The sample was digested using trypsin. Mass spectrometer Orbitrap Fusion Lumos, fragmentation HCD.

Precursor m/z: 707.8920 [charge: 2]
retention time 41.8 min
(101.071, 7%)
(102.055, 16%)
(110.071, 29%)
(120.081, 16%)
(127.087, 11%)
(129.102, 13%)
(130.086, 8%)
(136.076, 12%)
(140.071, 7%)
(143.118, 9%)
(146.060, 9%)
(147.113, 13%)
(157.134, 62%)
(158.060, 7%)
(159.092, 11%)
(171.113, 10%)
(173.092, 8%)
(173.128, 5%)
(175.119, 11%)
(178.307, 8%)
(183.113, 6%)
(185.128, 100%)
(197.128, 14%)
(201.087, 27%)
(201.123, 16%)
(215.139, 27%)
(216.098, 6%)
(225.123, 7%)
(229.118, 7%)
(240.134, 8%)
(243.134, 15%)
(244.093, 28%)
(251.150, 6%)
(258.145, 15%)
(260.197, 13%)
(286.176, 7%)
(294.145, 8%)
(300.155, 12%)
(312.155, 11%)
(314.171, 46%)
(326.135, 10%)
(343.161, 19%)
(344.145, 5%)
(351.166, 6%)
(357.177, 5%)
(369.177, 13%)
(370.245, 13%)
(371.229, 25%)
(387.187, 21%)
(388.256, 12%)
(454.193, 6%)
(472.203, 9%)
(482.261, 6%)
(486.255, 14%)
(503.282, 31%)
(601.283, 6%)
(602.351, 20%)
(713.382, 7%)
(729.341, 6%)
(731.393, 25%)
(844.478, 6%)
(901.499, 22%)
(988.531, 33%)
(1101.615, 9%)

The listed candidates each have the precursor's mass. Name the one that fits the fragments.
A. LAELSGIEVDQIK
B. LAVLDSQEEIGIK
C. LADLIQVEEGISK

Option: A; peptide: LAELSGIEVDQIK.

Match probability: 0.99
Assignments: 147.11 is y1, 260.20 is y2, 388.26 is y3, 503.28 is y4, 602.35 is y5, 731.39 is y6, 844.48 is y7, 901.50 is y8, 988.53 is y9, 1101.62 is y10, 185.13 is b2, 314.17 is b3, 129.10 is y1-H2O, 130.09 is y1-NH3, 370.25 is y3-H2O, 371.23 is y3-NH3, 486.26 is y4-NH3, 713.38 is y6-H2O, 157.13 is a2, 286.18 is a3, 143.12 is int GI-CO, 171.11 is int GI, 173.09 is int AE-CO, 173.13 is int LS-CO, 183.11 is int LS-H2O, 201.09 is int AE, 201.12 is int LS, 215.14 is int EL-CO, 216.10 is int DQ-CO, 225.12 is int EL-H2O, 229.12 is int EV, 240.13 is int LSG-H2O, 243.13 is int EL, 244.09 is int DQ, 258.15 is int LSG, 300.16 is int GIE, 326.14 is int EVD-H2O, 343.16 is int VDQ, 344.15 is int EVD, 357.18 is int DQI, 387.19 is int ELSG, 472.20 is int EVDQ, 101.07 is imm Q, 102.06 is imm E